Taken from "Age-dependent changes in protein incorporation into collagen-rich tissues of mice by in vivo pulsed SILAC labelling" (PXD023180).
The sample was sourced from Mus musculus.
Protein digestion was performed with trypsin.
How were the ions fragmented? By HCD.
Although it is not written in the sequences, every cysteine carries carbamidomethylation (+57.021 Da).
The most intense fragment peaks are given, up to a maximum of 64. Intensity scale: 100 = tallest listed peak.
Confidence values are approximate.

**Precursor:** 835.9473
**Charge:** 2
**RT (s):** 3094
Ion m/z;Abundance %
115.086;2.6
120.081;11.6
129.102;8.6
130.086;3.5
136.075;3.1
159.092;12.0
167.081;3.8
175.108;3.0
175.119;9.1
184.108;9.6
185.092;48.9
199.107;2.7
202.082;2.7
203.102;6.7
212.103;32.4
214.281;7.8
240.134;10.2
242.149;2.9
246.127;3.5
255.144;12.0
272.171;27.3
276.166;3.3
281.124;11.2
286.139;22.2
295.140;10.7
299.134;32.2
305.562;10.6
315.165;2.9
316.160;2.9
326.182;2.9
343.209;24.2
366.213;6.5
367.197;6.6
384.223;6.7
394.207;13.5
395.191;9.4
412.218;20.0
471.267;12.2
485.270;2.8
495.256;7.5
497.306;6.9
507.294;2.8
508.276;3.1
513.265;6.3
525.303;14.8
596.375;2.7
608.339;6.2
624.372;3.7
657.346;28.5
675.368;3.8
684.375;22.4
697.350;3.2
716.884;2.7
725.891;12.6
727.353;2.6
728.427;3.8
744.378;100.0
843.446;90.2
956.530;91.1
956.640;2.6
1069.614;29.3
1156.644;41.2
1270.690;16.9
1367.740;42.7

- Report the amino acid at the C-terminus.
  R (arginine).

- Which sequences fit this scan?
    TTTPNSLLVSWQAPR, 99%

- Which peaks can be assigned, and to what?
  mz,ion
159.092,imm W
175.108,a2
175.119,y1
184.108,internal-PN-CO
185.092,b2-H2O
199.107,internal-TP
202.082,internal-NS
203.102,b2
212.103,internal-PN
255.144,y2-NH3
272.171,y2
281.124,internal-PNS-H2O
286.139,b3-H2O
299.134,internal-PNS
315.165,internal-NSL
326.182,y3-NH3
343.209,y3
412.218,internal-PNSL
471.267,y4
525.303,internal-PNSLL
624.372,internal-PNSLLV
657.346,y5
675.368,y12-H2O²⁺
684.375,y12²⁺
697.350,b7-H2O
725.891,y13-H2O²⁺
727.353,y6-NH3
744.378,y6
843.446,y7
956.530,y8
1069.614,y9
1156.644,y10
1270.690,y11
1367.740,y12

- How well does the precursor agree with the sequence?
  By calculation the m/z is 835.9467, which means an error of +0.8 ppm.

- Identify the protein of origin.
  Fibronectin (Fn1, P11276), residues 2003 to 2017.